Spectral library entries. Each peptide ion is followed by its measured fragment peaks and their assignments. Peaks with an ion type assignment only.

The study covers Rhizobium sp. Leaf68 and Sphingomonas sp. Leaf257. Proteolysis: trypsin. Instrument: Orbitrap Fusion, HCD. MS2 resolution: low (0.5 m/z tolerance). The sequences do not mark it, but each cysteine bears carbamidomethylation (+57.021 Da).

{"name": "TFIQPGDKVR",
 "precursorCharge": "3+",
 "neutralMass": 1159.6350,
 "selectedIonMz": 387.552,
 "ms2": [[120.1, 38, "imm F"], [158.1, 7, "y_1-NH3"], [175.1, 16, "y_1"], [221.1, 86, "a_2"], [249.1, 8, "b_2"], [274.2, 5, "y_2"], [336.3, 38, "y_6^2"], [380.2, 2, "b_7^2"], [385.3, 3, "y_3-NH3"], [391.5, 50, "y_7-H2O^2"], [402.3, 29, "y_3"], [403.3, 4, "y_3 M+1"], [517.3, 6, "y_4"], [574.4, 21, "y_5"], [575.3, 5, "y_5 M+1"], [671.4, 100, "y_6"], [672.4, 29, "y_6 M+1"], [782.4, 4, "y_7-NH3"], [799.5, 4, "y_7"], [800.4, 2, "y_7 M+1"]]}
Confidence: confident, 99%

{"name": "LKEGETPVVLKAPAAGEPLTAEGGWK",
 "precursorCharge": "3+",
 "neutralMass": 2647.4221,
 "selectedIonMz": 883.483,
 "ms2": [[129.2, 96, "y_1-H2O"], [147.1, 100, "y_1"], [242.2, 33, "b_2"], [371.2, 20, "b_3"], [633.5, 31, "b_12^2"], [692.5, 58, "y_14^2"], [728.1, 26, "y_15^2"], [846.1, 30, "b_17^2 or y_25^3"], [848.4, 15, "y_17^2"], [953.5, 18, "b_9"], [958.5, 64, "y_9"], [959.4, 21, "y_9 M+1"], [996.2, 18, "y_20^2"], [1066.6, 27, "b_10"]]}
Confidence: confident, 99%

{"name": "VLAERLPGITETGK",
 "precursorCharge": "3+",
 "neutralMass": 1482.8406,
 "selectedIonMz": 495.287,
 "ms2": [[129.1, 9, "y_1-H2O"], [147.1, 7, "y_1"], [185.1, 35, "a_2"], [204.1, 9, "y_2"], [213.2, 10, "b_2"], [288.2, 2, "y_3-NH3"], [305.2, 12, "y_3"], [401.7, 2, "y_8^2"], [434.2, 2, "y_4"], [535.3, 9, "y_5"], [600.9, 9, "y_11^2"], [627.4, 6, "y_12-H2O^2"], [636.5, 100, "y_12^2"], [693.0, 30, "y_13^2"], [705.4, 2, "y_7"], [802.5, 7, "y_8"], [915.5, 1, "y_9"]]}
Confidence: confident, 99%

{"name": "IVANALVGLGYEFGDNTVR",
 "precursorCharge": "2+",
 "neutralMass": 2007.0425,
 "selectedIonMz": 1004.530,
 "ms2": [[120.1, 19, "imm F"], [175.0, 26, "y_1"], [185.2, 54, "a_2"], [213.1, 46, "b_2"], [284.2, 26, "b_3"], [381.2, 19, "b_4-NH3"], [398.3, 24, "b_4"], [441.3, 34, "a_5"], [452.3, 71, "b_5-NH3"], [469.3, 100, "b_5"], [489.3, 46, "y_4"], [565.3, 41, "b_6-NH3"], [582.4, 33, "b_6"], [661.4, 34, "y_6"], [664.3, 50, "y_12^2"], [720.5, 23, "b_8-H2O"], [721.4, 27, "b_8-NH3"], [808.5, 42, "y_7"], [937.4, 29, "y_8"]]}
Confidence: confident, 99%

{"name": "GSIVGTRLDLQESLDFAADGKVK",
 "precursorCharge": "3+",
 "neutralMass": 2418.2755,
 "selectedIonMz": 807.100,
 "ms2": [[120.0, 12, "imm F"], [129.1, 22, "y_1-H2O"], [240.1, 90, "b_3-H2O"], [246.1, 14, "y_2"], [258.1, 45, "b_3"], [329.2, 12, "a_4"], [357.2, 21, "b_4"], [418.4, 28, "y_8^2"], [431.3, 45, "y_4"], [475.7, 18, "y_9^2"], [507.1, 13, "b_10^2"], [532.5, 14, "y_10^2"], [546.4, 18, "y_5"], [562.0, 11, "b_11-H2O^2"], [570.9, 17, "b_11^2"], [576.0, 17, "y_11^2"], [617.4, 53, "y_6"], [626.5, 13, "b_12-H2O^2"], [635.5, 23, "b_12^2"], [688.4, 79, "y_7"], [689.4, 26, "y_7 M+1"], [756.5, 14, "a_8"], [759.4, 17, "y_21^3"], [801.4, 19, "precursor-H2O^3"], [835.5, 66, "y_8"], [836.5, 18, "y_8 M+1"], [899.5, 35, "b_9"], [950.6, 77, "y_9"], [951.5, 35, "y_9 M+1"], [1003.6, 12, "y_18^2"], [1012.6, 39, "b_10"], [1013.6, 17, "b_10 M+1"], [1032.2, 100, "y_19^2"], [1063.6, 27, "y_10"], [1064.8, 13, "y_10 M+1"], [1081.6, 49, "y_20^2"], [1150.7, 12, "y_11"]]}
Confidence: confident, 99%